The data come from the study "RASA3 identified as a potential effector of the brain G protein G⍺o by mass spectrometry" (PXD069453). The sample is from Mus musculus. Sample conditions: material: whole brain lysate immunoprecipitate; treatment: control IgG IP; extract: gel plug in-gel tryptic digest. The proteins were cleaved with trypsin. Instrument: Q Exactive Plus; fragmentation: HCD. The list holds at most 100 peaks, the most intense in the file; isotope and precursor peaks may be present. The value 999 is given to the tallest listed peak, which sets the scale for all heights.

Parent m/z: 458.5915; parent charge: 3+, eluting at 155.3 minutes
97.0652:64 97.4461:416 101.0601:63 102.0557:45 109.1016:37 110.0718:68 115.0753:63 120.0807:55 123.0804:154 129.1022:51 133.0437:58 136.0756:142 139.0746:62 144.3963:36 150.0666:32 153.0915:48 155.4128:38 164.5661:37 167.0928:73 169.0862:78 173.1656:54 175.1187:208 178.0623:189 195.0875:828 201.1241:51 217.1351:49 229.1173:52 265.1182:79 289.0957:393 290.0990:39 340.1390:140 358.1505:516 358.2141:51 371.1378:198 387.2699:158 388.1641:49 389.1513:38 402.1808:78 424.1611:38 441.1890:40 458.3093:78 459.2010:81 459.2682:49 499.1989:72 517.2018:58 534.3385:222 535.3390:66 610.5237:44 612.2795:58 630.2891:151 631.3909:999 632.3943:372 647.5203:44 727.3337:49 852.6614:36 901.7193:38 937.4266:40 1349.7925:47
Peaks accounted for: 175.1187 -> y1 | 387.2699 -> y3 | 534.3385 -> y4 | 631.3909 -> y5 | 229.1173 -> b2 | 389.1513 -> b3 | 517.2018 -> b4 | 630.2891 -> b5 | 371.1378 -> b3-H2O | 499.1989 -> b4-H2O | 612.2795 -> b5-H2O | 102.0557 -> a1 | 201.1241 -> a2 | 358.2141 -> internal LPF | 388.1641 -> internal VC[Carbamidomethyl]Q | 402.1808 -> internal C[Carbamidomethyl]QL | 120.0807 -> F immonium | 133.0437 -> C(cam) immonium | 535.3390 -> y4+i | 632.3943 -> y5+i
Peptide call: EVC[Carbamidomethyl]QLLPFLVR
Probability: 0.99
Other possibilities: none found
Modified residues: carbamidomethylation on C3 | Elemental formula: C63H104N16O16S | Share of listed intensity explained: 41% | Bond coverage: 8 of 10 | Protein's organism: Mus musculus | Residues whose order the peaks leave open: E1-V2, L9-V10